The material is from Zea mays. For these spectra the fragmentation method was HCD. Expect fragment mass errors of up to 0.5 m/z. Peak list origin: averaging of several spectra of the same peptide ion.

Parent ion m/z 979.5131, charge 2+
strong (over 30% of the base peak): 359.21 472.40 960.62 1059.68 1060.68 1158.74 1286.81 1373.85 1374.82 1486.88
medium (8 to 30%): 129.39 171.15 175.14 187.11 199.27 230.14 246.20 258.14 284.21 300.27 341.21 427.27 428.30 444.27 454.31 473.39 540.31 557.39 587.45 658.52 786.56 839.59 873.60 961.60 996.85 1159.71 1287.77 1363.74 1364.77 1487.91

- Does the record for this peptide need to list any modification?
  No modification to report.

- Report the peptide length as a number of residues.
  19 residues in total.

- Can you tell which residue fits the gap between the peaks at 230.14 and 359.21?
  Measured gap 129.07 versus residue mass 129.04: a match to glutamate (E).

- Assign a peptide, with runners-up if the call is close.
  1) GDGEILSQVVSSQADLLAR, probability 99%

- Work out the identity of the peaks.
  - 175.14: y1+
- 246.20: y2+
- 472.40: y4+
- 587.45: y5+
- 658.52: y6+
- 786.56: y7+
- 873.60: y8+
- 960.62: y9+
- 1059.68: y10+
- 1158.74: y11+
- 1286.81: y12+
- 1373.85: y13+
- 1486.88: y14+
- 230.14: b3+
- 359.21: b4+
- 341.21: b4-H2O+
- 454.31: b5-H2O+
- 444.27: a5+
- 557.39: a6+
- 473.39: y4+ M+1
- 961.60: y9+ M+1
- 1060.68: y10+ M+1
- 1159.71: y11+ M+1
- 1287.77: y12+ M+1
- 1374.82: y13+ M+1
- 1487.91: y14+ M+1

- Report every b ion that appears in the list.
  b3 and b4.

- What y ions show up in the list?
  y1, y2, y4, y5, y6, y7, y8, y9, y10, y11, y12, y13 and y14.

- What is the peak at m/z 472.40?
  Assignment for m/z 472.40: y4+, i.e. the last 4 residues (LLAR), charge 1+.